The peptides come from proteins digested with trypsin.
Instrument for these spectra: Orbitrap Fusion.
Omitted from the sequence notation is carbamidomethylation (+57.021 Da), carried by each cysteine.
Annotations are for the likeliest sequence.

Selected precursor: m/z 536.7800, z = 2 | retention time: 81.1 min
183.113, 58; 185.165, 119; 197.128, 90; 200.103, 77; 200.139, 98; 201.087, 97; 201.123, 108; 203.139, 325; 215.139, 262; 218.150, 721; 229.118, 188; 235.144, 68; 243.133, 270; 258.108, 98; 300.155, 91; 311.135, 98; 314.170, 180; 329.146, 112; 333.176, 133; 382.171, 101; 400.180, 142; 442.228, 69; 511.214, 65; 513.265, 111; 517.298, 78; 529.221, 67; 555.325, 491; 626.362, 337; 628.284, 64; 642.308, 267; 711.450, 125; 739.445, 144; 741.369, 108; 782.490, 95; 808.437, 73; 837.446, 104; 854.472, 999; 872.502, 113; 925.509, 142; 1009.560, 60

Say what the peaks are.
internal AAG = 200.103 | y2 = 203.139 | a2 = 215.139 | b2 = 243.133 | internal GAE = 258.108 | internal AEV = 300.155 | b3 = 314.170 | internal EAAG = 329.146 | b5 = 442.228 | b6 = 513.265 | b7 = 642.308 | b8 = 741.369

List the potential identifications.
LEAAGAEVELA 99%
Likely co-fragmented peptide: RGLLDALDAK (2+, m/z 536.31): y2 = 218.150 | y3 = 333.176 | y5 = 517.298 | b5 = 555.325 | b6 = 626.362 | b7 = 739.445 | b8 = 854.472 | b9 = 925.509